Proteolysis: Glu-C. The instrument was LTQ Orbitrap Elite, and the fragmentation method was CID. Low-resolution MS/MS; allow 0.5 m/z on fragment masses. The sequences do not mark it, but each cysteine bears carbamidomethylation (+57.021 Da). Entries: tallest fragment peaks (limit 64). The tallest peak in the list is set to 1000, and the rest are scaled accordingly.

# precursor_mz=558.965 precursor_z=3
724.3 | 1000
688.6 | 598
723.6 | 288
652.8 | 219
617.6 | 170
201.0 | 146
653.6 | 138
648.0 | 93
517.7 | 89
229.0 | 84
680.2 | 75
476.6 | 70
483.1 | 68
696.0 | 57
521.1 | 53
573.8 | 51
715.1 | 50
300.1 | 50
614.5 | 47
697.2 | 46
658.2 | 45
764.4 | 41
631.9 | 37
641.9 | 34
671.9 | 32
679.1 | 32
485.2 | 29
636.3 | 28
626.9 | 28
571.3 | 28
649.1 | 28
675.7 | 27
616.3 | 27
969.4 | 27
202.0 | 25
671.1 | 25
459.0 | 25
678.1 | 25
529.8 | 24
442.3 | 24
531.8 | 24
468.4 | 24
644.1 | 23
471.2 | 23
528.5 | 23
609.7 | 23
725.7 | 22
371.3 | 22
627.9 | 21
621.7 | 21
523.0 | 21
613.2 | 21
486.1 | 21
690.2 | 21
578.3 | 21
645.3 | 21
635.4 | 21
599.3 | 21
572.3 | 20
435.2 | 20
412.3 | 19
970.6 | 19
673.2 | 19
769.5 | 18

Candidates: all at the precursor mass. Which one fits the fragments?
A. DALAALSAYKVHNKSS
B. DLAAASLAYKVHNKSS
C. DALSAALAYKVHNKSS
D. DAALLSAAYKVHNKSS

Candidate B, DLAAASLAYKVHNKSS. Looking at matched b and y ions, we get 12 for A, 15 for B, 11 for C and 9 for D.

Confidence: firm
Fragment ions: y14++ (724.3); y13++ (688.6); y12++ (652.8); y11++ (617.6); a2 (201.0); y9++ (517.7); b2 (229.0); y10++ (573.8); b3 (300.1); y6 (671.1); y4 (435.2)